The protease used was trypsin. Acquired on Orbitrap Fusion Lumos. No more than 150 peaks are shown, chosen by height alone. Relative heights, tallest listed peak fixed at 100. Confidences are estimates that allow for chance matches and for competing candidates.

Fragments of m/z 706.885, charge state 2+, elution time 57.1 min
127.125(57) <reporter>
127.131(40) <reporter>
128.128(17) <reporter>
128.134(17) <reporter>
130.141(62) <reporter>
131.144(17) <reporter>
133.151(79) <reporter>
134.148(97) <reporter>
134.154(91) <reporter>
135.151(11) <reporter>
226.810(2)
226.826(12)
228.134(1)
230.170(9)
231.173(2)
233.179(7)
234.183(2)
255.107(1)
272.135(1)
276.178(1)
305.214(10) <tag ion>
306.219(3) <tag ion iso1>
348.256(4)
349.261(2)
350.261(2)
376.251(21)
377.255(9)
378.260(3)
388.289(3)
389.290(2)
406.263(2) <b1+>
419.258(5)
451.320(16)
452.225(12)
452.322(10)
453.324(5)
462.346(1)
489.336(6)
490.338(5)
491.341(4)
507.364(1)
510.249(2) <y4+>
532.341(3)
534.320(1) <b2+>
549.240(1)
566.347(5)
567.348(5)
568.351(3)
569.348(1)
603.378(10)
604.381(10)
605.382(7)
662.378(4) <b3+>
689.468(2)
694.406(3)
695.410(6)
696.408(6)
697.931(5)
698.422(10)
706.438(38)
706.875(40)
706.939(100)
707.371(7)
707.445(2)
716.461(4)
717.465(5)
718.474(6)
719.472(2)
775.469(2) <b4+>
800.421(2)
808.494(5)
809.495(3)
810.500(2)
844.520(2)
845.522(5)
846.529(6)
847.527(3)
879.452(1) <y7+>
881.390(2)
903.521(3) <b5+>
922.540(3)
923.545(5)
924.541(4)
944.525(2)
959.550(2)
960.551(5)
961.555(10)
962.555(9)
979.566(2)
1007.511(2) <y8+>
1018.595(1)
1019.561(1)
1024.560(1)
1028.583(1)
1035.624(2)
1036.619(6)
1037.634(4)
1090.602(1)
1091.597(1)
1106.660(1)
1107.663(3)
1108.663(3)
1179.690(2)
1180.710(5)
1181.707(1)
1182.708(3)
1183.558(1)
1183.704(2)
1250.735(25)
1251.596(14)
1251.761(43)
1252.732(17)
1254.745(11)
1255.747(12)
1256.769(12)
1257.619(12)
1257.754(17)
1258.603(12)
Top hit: (tmtpro)-TQQLQMGFR
Estimated confidence: strong
Mods: a TMTpro tag on the N-terminus; Chemical formula: C55[13C]7H102N16[15N]2O17S; Monoisotopic mass: 1411.7567 Da; Explained intensity: 42%; Bonds covered: 5 of 8; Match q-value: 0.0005
Further peaks fit a co-eluting peptide: (tmtpro)-ALNLQDK(tmtpro) (2+), giving y1+ 451.320, b2+ 489.336, y2+ 566.347, b3+ 603.378, y3+ 694.406, b4+ 716.461, b5+ 844.520, b6+ 959.550